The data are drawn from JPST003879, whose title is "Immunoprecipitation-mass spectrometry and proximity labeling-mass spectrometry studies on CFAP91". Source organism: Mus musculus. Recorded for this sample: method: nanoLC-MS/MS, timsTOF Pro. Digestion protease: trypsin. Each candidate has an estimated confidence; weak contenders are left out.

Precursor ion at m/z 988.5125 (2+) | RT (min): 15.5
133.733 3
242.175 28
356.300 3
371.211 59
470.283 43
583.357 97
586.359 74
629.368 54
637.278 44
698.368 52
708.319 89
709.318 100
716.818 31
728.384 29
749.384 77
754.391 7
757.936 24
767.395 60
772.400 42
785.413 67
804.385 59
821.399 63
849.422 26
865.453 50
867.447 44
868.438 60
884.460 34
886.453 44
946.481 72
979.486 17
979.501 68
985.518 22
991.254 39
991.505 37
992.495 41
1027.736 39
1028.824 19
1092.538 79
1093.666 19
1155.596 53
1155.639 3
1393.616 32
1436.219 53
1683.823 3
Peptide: LQVELDSVTGLLSQSD[Carbamidomethyl]SK
Estimated confidence: 35%
Other possibilities: other, probability 65%
Annotated peaks: 698.368 b6, 708.319 y6, 767.395 b7-H2O, 785.413 b7, 804.385 y7-NH3, 821.399 y7, 867.447 b8-NH3, 884.460 b8, 979.501 prec-H2O²⁺, 985.518 b9, 991.505 y9, 1092.538 y10, 1155.639 b11